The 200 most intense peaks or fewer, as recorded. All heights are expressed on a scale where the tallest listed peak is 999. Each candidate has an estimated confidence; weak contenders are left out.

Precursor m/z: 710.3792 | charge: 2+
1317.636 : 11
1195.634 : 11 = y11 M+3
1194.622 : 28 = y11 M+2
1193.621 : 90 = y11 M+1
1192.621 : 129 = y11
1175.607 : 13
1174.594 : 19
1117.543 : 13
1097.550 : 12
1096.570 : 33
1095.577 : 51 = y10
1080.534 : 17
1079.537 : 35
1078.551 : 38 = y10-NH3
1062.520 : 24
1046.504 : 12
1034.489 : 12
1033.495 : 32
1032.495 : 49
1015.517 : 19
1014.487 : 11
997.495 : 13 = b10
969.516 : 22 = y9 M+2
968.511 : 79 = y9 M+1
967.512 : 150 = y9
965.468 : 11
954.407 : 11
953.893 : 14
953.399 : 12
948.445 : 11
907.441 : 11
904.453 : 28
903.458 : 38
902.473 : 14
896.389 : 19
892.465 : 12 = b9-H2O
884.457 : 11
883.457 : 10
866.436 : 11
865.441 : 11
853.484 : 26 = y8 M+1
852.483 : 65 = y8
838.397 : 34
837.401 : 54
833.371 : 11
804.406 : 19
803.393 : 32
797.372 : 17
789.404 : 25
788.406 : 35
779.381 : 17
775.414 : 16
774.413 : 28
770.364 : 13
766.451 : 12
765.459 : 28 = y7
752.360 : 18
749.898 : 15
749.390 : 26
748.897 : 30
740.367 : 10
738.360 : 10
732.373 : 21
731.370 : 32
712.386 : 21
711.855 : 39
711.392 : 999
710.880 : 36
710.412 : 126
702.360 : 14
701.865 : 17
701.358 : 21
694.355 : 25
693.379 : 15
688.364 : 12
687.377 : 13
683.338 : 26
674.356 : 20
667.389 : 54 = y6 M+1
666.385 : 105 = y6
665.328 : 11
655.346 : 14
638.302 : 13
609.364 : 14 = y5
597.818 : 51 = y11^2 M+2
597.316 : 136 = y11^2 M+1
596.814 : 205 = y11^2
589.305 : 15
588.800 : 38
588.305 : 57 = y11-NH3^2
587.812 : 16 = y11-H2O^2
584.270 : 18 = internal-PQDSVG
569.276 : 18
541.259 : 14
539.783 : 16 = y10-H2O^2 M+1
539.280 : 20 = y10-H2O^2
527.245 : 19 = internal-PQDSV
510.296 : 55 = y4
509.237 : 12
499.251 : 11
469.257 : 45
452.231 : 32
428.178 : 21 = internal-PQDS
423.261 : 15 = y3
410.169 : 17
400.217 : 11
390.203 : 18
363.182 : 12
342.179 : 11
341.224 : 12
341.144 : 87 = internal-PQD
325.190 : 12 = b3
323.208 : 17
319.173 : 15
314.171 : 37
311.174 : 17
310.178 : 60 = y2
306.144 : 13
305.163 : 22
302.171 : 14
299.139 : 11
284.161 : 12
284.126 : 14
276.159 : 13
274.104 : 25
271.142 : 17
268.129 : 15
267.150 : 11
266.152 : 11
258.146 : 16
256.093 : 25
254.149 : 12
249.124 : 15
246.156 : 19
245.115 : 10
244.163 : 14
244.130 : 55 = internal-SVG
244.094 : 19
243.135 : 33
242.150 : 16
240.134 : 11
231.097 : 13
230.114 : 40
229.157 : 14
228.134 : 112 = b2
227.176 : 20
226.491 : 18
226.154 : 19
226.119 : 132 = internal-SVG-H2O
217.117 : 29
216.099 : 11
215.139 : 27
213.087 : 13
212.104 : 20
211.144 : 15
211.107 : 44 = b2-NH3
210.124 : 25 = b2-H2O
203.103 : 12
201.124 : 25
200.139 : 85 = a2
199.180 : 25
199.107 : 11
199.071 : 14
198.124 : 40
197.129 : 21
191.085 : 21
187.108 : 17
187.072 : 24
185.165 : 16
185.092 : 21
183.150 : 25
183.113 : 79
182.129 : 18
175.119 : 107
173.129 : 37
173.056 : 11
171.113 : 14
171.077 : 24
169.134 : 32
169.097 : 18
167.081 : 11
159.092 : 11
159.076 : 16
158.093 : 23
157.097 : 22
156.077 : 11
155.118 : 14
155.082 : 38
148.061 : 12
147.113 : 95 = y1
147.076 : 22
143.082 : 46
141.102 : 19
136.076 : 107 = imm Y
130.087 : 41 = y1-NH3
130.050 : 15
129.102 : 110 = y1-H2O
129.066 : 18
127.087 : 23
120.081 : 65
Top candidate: INPQDSVGVSLYK 99%
Mods: none | Intensity explained: 37% | Bond coverage: 11 of 12 | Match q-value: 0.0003 | Neutral mass: 1418.744 Da

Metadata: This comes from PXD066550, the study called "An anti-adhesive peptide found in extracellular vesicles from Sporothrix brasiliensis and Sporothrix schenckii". Species: Sporothrix sp. EVs lyophilized, bead-lysed in 8 M urea, reduced (DTT), alkylated (iodoacetamide), trypsin-digested, stage-tip desalted; nanoLC C18 90-min gradient on Orbitrap Exploris 480, DDA with HCD. Protein digestion was performed with trypsin. MS/MS on Orbitrap Exploris 480, fragmentation by HCD.